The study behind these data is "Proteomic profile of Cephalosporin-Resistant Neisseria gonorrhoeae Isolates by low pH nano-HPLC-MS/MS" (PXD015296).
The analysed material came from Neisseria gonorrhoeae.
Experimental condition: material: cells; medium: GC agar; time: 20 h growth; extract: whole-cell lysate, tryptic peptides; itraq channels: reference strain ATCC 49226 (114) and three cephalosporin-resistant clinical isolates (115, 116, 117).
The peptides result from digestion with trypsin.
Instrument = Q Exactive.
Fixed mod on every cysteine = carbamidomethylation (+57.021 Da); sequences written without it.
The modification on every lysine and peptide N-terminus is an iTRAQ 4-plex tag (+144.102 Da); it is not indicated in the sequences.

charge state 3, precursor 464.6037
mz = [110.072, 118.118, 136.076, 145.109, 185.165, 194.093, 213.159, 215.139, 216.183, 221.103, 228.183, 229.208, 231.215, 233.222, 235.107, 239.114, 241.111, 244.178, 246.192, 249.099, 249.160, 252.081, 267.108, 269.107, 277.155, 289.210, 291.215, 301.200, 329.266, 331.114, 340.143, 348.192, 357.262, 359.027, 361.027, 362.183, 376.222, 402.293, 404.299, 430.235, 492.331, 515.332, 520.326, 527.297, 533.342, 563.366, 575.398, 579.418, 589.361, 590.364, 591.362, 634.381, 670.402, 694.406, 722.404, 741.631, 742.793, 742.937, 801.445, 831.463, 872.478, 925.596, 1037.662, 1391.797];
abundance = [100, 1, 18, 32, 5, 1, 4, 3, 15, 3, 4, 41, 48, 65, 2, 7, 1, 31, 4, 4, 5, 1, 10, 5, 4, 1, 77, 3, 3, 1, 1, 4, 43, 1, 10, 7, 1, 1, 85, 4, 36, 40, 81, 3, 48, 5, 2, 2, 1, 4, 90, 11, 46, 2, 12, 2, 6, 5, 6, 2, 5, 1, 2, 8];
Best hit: VLYAMHELK
Match confidence: 99%
Modified residues: only the fixed ones
Calculated mass: 1390.7886 Da
Precursor error: +0.5 ppm
Matched intensity: 77%
Backbone bonds with an ion: 8 of 8
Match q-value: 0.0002
Neutral mass: 1390.789 Da
Stretches of unproven order: none
Fragment annotation: 291.215 = y1, 404.299 = y2, 533.342 = y3, 670.402 = y4, 801.445 = y5, 872.478 = y6, 244.178 = b1, 357.262 = b2, 520.326 = b3, 591.362 = b4, 722.404 = b5, 430.235 = b6²⁺, 515.332 = y3-H2O, 216.183 = a1, 329.266 = a2, 492.331 = a3, 563.366 = a4, 694.406 = a5, 1391.797 = precursor, 235.107 = int YA, 239.114 = int HE-CO, 241.111 = int MH-CO, 249.099 = int HE-H2O, 249.160 = int LY-CO, 267.108 = int HE, 269.107 = int MH, 277.155 = int LY, 340.143 = int AMH, 348.192 = int LYA, 110.072 = immonium H, 136.076 = immonium Y, 145.109 = whole tag